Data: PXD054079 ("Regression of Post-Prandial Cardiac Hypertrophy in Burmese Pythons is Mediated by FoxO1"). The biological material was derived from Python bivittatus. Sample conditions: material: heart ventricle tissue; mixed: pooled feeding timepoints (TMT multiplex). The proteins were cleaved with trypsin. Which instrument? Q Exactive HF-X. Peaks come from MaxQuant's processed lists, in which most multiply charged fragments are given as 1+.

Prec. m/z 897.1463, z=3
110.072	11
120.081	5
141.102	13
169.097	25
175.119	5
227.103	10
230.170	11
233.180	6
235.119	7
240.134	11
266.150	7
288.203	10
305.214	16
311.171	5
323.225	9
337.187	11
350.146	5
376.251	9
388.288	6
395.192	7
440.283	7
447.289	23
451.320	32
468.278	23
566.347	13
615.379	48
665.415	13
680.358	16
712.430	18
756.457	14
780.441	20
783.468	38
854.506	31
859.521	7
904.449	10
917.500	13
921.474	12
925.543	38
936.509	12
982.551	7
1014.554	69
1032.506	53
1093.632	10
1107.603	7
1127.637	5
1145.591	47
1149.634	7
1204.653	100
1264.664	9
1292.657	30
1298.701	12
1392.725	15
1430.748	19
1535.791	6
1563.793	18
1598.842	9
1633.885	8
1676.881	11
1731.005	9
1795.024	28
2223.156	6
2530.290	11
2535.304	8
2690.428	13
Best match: (tmtpro)-YPDSHQLFVGNLPHDVDK(tmtpro)
Confidence in the match: 0.99
Mods: a TMTpro tag on the N-terminus and a TMTpro tag on K18
Calculated mass: 2688.4157 Da
Error: +0.5 ppm
Intensity explained: 39%
Bond coverage: 14 of 17
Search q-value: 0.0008
Protein's organism: Python bivittatus
Neutral mass: 2688.417 Da
Stretches of unproven order: P2-D3, S4-H5, G10-N11
Interpreted peaks:
- imm. H, 110.072
- imm. F, 120.081
- whole tag, 305.214
- int. PHD, 350.146
- a1, 440.283
- y1, 451.320
- b1, 468.278
- y2, 566.347
- y3, 665.415
- b3, 680.358
- y4, 780.441
- b5, 904.449
- y5, 917.500
- y6, 1014.554
- b6, 1032.506
- y7, 1127.637
- b7, 1145.591
- a8, 1264.664
- b8, 1292.657
- y9, 1298.701
- b10-H2O, 1430.748